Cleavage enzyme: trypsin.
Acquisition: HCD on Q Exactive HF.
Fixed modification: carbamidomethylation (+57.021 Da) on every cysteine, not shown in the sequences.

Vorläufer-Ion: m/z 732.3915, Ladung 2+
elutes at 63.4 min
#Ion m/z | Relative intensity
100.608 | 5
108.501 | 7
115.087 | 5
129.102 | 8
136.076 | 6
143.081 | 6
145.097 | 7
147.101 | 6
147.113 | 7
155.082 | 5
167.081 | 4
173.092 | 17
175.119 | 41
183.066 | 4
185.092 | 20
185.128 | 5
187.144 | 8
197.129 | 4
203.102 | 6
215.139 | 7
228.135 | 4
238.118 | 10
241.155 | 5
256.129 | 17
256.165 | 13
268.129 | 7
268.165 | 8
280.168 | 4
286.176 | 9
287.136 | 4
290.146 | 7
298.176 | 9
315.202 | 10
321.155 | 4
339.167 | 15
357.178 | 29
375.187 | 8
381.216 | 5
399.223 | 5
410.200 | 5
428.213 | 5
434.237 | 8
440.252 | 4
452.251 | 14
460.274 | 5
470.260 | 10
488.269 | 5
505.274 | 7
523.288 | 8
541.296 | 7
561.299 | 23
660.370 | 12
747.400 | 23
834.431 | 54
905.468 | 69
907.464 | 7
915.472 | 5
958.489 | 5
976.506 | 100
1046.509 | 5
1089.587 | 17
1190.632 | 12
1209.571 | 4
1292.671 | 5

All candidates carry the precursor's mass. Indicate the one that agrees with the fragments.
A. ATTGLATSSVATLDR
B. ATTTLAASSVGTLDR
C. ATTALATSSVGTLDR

(B)

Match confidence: firm
Fragment annotation: 115.09 is int. AA-28; 143.08 is int. AA; 145.10 is a2; 155.08 is b2-18; 173.09 is b2; 175.12 is y1; 185.09 is int. TT-18; 185.13 is int. LA; 187.14 is int. TL-28; 197.13 is int. TL-18; 203.10 is int. TT; 215.14 is int. TL; 256.13 is b3-18; 256.17 is int. LAA; 268.17 is int. TLA-18; 286.18 is int. TLA; 290.15 is y2; 357.18 is b4-18; 375.19 is b4; 460.27 is a5; 470.26 is b5-18; 488.27 is b5; 541.30 is b6-18; 561.30 is y5; 660.37 is y6; 747.40 is y7; 834.43 is y8; 905.47 is y9; 958.49 is y10-18; 976.51 is y10; 1089.59 is y11; 1190.63 is y12